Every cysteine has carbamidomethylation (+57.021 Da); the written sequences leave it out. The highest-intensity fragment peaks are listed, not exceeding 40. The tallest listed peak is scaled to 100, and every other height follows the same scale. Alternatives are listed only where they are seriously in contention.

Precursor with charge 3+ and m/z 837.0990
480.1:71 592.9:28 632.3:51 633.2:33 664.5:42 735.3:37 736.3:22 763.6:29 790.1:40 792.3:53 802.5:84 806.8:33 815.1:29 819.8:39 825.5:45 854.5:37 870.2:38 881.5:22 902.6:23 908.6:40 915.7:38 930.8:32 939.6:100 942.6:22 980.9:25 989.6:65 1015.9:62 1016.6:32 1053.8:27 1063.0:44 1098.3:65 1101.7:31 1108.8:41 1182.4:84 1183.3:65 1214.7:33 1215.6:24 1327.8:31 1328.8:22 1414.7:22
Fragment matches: 480.1 is y4 | 735.3 is y7 | 792.3 is y8 | 854.5 is y17(2+) | 939.6 is y19(2+) | 1063.0 is y21(2+) | 1098.3 is y22(2+) | 632.3 is b6 | 802.5 is b8 | 1101.7 is b11 | 1214.7 is b12 | 1327.8 is b13 | 1414.7 is b14 | 1015.9 is b21(2+) | 1108.8 is b23(2+) | 1053.8 is y21-H2O(2+) | 664.5 is b13(2+) or y6 | 1182.4 is y12 or b24(2+) | 736.3 is y7 iso1 | 1215.6 is b12 iso1 | 1328.8 is b13 iso1
Leading candidate: DAQAFVGLGELLISSDTGAALDAFK
Posterior probability: 99%
Elemental formula: C112H177N27O38; Precursor mass error: +0.2 ppm; Share of listed intensity explained: 59%; Cleavages seen: 12 of 24; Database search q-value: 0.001; Measured neutral mass: 2508.275 Da

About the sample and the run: Organism of origin: Arabidopsis thaliana. The proteins underwent trypsin digestion. Spectra from LTQ Orbitrap Velos. MS2 resolution: low (0.5 m/z tolerance).